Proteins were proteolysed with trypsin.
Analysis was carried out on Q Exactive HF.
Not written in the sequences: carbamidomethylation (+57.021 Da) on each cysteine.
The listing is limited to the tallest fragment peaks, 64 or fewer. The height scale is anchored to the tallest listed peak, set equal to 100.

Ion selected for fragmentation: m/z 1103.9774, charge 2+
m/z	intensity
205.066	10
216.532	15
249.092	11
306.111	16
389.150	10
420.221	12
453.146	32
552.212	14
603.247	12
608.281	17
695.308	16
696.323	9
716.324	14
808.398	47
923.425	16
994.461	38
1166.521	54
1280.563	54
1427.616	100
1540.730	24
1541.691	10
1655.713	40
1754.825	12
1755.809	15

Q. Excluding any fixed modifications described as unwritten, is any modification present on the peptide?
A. Yes, record oxidation on M2 and oxidation on M4.

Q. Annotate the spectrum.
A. 420.221 -> y4 | 608.281 -> y6 | 695.308 -> y7 | 808.398 -> y8 | 923.425 -> y9 | 994.461 -> y10 | 1166.521 -> y12 | 1280.563 -> y13 | 1427.616 -> y14 | 1540.730 -> y15 | 1655.713 -> y16 | 1754.825 -> y17 | 249.092 -> b2 | 306.111 -> b3 | 453.146 -> b4 | 552.212 -> b5 | 389.150 -> b4-CH4SO | 603.247 -> b6-CH4SO | 716.324 -> b7-CH4SO | 205.066 -> M[+15.9949]G internal

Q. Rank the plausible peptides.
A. TM[+15.9949]GM[+15.9949]VDIFNGDADLSGMTGSR
ID confidence: 0.99
Other possibilities: none found

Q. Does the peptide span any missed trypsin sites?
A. None present.